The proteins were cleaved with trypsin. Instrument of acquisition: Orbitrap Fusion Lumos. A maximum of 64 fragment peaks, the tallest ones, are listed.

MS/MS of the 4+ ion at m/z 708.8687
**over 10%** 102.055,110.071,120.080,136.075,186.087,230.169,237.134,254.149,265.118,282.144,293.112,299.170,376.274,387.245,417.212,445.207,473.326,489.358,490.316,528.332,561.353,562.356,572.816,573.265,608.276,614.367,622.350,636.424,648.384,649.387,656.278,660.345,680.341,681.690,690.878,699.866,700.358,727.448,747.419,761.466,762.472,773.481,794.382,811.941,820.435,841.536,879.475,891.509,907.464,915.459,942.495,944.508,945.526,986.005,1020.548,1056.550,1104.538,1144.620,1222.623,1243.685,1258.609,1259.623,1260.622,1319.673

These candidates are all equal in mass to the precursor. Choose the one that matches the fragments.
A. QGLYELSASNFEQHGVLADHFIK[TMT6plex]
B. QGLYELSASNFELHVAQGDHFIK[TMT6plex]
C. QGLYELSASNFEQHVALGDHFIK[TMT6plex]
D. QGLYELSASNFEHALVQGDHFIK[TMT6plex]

The answer is QGLYELSASNFELHVAQGDHFIK[TMT6plex], option B.

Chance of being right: 0.99
Annotation: 376.274 (y1), 489.358 (y2), 636.424 (y3), 773.481 (y4), 387.245 (y4++), 945.526 (y6), 1144.620 (y8), 572.816 (y8++), 1243.685 (y9), 622.350 (y9++), 690.878 (y10++), 747.419 (y11++), 811.941 (y12++), 942.495 (y14++), 986.005 (y15++), 186.087 (b2), 299.170 (b3), 282.144 (b3-NH3), 445.207 (b4-NH3), 573.265 (b5-H2O), 237.134 (internal HV), 265.118 (internal YE-CO), 293.112 (internal YE), 102.055 (imm E), 110.071 (imm H), 120.080 (imm F), 136.075 (imm Y), 230.169 (whole tag)